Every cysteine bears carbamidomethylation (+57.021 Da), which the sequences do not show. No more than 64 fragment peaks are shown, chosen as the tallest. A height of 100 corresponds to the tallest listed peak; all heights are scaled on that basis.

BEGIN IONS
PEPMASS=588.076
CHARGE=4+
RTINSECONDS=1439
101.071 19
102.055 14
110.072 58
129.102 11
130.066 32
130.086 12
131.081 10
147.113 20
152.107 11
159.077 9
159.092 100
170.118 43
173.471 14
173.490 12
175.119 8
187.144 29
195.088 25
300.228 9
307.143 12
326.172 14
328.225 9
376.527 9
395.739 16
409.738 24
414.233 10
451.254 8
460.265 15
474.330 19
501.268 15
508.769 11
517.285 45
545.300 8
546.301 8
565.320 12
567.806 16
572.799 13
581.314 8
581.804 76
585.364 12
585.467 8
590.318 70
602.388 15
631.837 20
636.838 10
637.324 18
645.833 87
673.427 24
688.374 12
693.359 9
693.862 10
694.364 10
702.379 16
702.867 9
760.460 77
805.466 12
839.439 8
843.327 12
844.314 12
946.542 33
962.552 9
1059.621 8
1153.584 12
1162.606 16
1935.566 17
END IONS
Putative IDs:
  HGTLRPGVTNEQLWSAQK[+86.0368]IK: highly likely, 85%
Elemental formula: C104H169N31O31
Monoisotopic mass: 2348.2601 Da
Matched intensity: 66%
Bond coverage: 13 of 19
Organism: Mus musculus
Measured neutral mass: 2348.275 Da
Order taken from the database: H1-G2, T3-R5, P6-V8, K18-I19
Fragment assignments: 147.113 -> y(1) | 474.330 -> y(3) | 602.388 -> y(4) | 673.427 -> y(5) | 760.460 -> y(6) | 946.542 -> y(7) | 1059.621 -> y(8) | 195.088 -> b(2) | 565.320 -> b(5) | 409.738 -> b(8) 2+ | 460.265 -> b(9) 2+ | 517.285 -> b(10) 2+ | 1162.606 -> b(11) | 581.804 -> b(11) 2+ | 645.833 -> b(12) 2+ | 702.379 -> b(13) 2+ | 129.102 -> y(1)-H2O | 130.086 -> y(1)-NH3 | 585.364 -> y(4)-NH3 | 451.254 -> b(9)-H2O 2+ | 508.769 -> b(10)-NH3 2+ | 572.799 -> b(11)-H2O 2+ | 636.838 -> b(12)-H2O 2+ | 637.324 -> b(12)-NH3 2+ | 693.359 -> b(13)-H2O 2+ | 693.862 -> b(13)-NH3 2+ | 131.081 -> internal GT-CO | 159.077 -> internal GT | 300.228 -> internal K[+86.0368]I-CO | 328.225 -> internal K[+86.0368]I | 501.268 -> internal SAQK[+86.0368] | 101.071 -> immonium Q | 102.055 -> immonium E | 110.072 -> immonium H | 159.092 -> immonium W | 694.364 -> b(13)-NH3 2+ isotope

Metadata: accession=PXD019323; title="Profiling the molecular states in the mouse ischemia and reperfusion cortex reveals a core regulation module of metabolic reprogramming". The sample under study is from Mus musculus. Digestion: trypsin. Peptides were fragmented with HCD and the spectra were recorded on Q Exactive Plus.